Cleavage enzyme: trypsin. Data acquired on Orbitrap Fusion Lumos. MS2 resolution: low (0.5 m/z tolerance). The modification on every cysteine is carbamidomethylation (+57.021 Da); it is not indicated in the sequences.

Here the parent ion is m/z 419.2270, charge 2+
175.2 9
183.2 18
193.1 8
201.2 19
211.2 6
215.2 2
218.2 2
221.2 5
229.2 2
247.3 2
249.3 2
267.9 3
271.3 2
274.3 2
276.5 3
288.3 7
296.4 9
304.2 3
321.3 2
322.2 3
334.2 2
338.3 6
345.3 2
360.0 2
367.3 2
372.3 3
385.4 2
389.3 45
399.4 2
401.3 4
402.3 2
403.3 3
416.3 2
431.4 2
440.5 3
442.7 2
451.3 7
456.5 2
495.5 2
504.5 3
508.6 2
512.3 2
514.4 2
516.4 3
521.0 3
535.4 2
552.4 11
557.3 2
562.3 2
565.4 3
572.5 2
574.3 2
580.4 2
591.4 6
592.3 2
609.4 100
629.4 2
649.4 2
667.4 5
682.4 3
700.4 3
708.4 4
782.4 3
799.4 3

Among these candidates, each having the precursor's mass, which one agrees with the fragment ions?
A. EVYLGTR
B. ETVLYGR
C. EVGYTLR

Candidate C, EVGYTLR. b and y ions matched to peaks: 6 for A, 4 for B and 8 for C.

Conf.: secure, 99%
Peak assignments: y1 175.2, a2 201.2, b2-H2O 211.2, b2 229.2, y2 288.3, y5-H2O++ 296.4, y3-NH3 372.3, y3 389.3, y4 552.4, y5-H2O 591.4, y5 609.4, y6 708.4